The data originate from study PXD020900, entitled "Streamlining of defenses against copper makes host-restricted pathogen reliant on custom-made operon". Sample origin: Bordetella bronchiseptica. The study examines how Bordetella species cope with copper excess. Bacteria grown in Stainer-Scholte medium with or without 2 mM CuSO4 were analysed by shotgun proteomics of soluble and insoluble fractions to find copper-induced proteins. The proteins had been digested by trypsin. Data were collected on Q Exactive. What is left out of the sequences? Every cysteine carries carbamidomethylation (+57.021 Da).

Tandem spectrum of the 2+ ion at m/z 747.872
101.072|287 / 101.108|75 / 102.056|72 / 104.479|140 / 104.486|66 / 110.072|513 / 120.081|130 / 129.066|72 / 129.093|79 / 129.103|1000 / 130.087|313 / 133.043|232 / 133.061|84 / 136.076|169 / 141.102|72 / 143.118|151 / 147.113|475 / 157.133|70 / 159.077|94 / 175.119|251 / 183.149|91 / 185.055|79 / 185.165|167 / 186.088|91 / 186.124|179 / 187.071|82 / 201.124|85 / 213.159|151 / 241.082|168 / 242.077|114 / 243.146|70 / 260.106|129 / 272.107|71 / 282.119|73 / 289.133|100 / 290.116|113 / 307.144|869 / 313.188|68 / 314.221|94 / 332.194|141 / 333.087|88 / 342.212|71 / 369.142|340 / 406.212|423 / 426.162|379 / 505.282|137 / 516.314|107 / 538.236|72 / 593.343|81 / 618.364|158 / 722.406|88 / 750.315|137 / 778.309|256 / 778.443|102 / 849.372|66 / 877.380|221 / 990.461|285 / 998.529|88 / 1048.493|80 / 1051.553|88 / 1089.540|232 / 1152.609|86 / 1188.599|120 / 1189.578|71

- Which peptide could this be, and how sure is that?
  (pyro)-QEQGASGHVLVVCK (confidence 0.99)

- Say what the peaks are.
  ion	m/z
Imm-Q	101.072
Imm-K	101.108
Imm-E	102.056
Imm-H	110.072
int(GA)	129.066
y1-H2O	129.103
y1-NH3	130.087
Imm-C(cam)	133.043
y1	147.113
int(AS)	159.077
int(VL-CO)	185.165
int(QG)	186.088
int(VL)	213.159
b2	241.082
int(VC)	260.106
int(SGH)	282.119
y2-H2O	289.133
y2-NH3	290.116
y2	307.144
b3	369.142
y3	406.212
b4	426.162
y4	505.282
y5	618.364
a8	750.315
b8	778.309
b9	877.380
b10	990.461
b11	1089.540
b12	1188.599

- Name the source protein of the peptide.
  UDP-3-O-acylglucosamine N-acyltransferase (lpxD, Q7WJ84), residues 85 to 98.

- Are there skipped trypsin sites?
  No site was missed.

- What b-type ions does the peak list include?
  b2, b3, b4, b8, b9, b10, b11 and b12.

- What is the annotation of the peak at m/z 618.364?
  The ion observed at m/z 618.364 is y5. It represents the last 5 residues (LVVCK), charge 1+.